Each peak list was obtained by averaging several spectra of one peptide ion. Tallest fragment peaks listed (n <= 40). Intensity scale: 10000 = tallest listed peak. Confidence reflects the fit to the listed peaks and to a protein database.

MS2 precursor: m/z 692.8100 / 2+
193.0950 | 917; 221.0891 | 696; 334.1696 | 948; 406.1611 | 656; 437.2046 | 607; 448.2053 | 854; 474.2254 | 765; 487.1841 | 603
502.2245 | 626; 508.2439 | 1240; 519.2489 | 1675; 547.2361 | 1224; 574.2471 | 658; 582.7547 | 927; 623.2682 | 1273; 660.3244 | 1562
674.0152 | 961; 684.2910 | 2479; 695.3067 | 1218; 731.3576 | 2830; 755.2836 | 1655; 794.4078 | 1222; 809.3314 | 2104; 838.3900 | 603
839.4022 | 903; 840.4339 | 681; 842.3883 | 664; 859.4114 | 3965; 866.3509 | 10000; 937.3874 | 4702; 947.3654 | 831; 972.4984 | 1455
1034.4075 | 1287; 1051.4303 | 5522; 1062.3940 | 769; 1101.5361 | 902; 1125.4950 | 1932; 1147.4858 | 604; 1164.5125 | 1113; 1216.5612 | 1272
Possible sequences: {"GYLNAGDADAFDR": "confident, 99%"}
Chemical formula: C59H85N17O22
Monoisotopic mass: 1383.6055 Da
Intensity explained: 58%
Bond coverage: 8 of 12
Order not shown by the fragments: G1-Y2, D7-A8, F11-R13
Assigned peaks:
437.2046  y3
508.2439  y4
623.2682  y5
809.3314  y7
866.3509  y8
937.3874  y9
1051.4303  y10
1164.5125  y11
582.7547  y11^2
221.0891  b2
334.1696  b3
519.2489  b5
1034.4075  y10-NH3
1147.4858  y11-NH3
574.2471  y11-NH3^2
502.2245  b5-NH3
193.0950  a2
684.2910  precursor-NH3^2

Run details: The biological material was derived from Zea mays. Peptides were fragmented with CID.